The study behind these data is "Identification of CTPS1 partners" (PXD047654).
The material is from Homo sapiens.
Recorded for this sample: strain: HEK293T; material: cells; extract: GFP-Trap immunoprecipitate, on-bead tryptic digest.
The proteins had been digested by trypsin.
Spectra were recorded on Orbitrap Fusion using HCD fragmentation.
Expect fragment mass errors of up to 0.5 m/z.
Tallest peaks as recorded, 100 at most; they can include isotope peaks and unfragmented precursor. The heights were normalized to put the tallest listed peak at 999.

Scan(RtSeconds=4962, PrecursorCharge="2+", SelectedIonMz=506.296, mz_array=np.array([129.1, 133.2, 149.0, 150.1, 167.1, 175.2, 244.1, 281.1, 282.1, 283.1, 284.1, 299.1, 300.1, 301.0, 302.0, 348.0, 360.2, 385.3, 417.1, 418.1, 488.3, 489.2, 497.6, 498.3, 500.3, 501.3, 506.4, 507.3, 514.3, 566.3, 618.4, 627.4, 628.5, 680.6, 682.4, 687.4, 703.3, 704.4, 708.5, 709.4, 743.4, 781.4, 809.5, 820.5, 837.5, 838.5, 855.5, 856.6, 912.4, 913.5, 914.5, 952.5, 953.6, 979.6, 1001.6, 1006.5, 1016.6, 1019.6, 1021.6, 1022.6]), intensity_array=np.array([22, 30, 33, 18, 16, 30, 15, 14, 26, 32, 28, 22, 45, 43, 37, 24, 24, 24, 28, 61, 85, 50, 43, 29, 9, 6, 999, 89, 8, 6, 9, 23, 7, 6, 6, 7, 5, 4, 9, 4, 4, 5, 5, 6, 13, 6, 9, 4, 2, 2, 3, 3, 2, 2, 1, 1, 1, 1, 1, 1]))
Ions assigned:
- a1, 129.1
- y1, 175.2
- b3, 385.3
- prec-18^2, 497.6
- b4, 498.3
- y4, 514.3
- y5, 627.4
- y5 13C, 628.5
- a6, 680.6
- b6, 708.5
- b6 13C, 709.4
- a7, 809.5
- b7-17, 820.5
- b7, 837.5
- y7, 855.5
- y7 13C, 856.6
First choice: RLDLPIER
Assignment confidence: 0.45
Competing matches: AELAELPLR - 0.20; something unlisted - 0.35
Different peptides fit this precursor.
Precursor neutral mass: 1010.577 Da